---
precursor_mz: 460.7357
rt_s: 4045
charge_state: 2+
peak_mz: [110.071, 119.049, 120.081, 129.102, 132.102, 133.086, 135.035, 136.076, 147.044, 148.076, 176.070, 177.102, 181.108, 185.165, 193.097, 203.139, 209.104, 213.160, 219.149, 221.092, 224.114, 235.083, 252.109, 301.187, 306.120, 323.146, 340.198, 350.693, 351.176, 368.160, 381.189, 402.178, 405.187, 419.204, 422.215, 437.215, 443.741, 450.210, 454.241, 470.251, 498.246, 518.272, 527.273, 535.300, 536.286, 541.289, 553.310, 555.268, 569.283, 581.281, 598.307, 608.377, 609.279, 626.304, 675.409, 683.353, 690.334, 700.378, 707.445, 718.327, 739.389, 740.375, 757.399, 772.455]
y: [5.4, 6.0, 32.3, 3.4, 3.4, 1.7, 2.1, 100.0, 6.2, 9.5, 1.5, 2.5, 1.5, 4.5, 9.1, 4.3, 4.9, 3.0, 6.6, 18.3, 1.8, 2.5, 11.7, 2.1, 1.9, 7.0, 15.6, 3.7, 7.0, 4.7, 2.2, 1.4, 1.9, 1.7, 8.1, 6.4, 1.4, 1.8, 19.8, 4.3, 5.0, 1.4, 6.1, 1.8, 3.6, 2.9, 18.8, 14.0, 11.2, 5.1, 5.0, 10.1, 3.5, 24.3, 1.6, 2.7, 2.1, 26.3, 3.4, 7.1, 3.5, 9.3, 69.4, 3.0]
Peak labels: 132.102 (y1), 203.139 (y2), 340.198 (y3), 454.241 (y4), 553.310 (y5), 700.378 (y6), 350.693 (y6++), 757.399 (y7), 221.092 (b2), 368.160 (b3), 718.327 (b6), 437.215 (y4-NH3), 536.286 (y5-NH3), 683.353 (y6-NH3), 740.375 (y7-NH3), 193.097 (a2), 690.334 (a6), 181.108 (internal HA-CO), 209.104 (internal HA), 224.114 (internal NH-CO), 252.109 (internal NH), 323.146 (internal NHA), 351.176 (internal VNH), 422.215 (internal VNHA), 498.246 (internal FVNH), 110.071 (imm H), 120.081 (imm F), 136.076 (imm Y)
Peptide: YGFVNHAL
Match probability: 99%
Could also be: none
Modifications: none | Elemental formula: C44H61N11O11 | Monoisotopic mass: 919.4552 Da | Mass error: +1.8 ppm | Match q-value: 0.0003 | Precursor neutral mass: 919.457 Da

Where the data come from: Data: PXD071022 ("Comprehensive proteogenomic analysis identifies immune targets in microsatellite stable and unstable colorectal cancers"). The sample analysed here came from Homo sapiens. The sample: material: primary tumor tissue (colon); clinical group: gastrointestinal stromal tumor; extract: HLA class I peptides (W6/32 immunoprecipitation). Which protease was used? None; the peptides were measured undigested. Instrument used: Orbitrap Ascend.